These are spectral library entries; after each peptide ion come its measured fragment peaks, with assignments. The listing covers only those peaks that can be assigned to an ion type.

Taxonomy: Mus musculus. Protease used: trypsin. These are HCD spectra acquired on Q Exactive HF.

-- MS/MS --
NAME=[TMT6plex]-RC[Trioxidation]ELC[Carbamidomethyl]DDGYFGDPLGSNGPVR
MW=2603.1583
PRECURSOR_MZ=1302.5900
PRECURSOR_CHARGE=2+
#MZ,I(rel) %,ion
155.082,3,internal GP
158.092,4,y1-17
169.134,5,internal PV-28
175.119,19,y1
183.149,4,internal PL-28
197.128,3,internal PV
211.144,2,internal PL
230.170,8,cleaved tag
254.150,2,internal GPV
354.213,9,y3-17
355.198,2,internal PLGS
371.240,5,y3
386.271,23,b1
411.234,8,y4-17
428.261,14,y4
469.241,2,internal PLGSN
520.239,6,b2-17
525.277,7,y5-17
526.262,2,y11-17^2
537.266,2,b2
542.304,4,y5
629.336,3,y6
638.313,9,a3
649.281,13,b3-17
666.308,18,b3
669.330,3,y7-17
686.358,7,y7
751.398,6,a4
762.366,2,b4-17
779.392,8,b4
878.484,6,y9-18
879.468,8,y9-17
896.495,100,y9
1054.450,7,b6
1169.477,6,b7
1435.696,5,y14
1436.700,8,y14 M+1
1550.724,2,y15
1551.724,3,y15 M+1
How sure: probable, 90%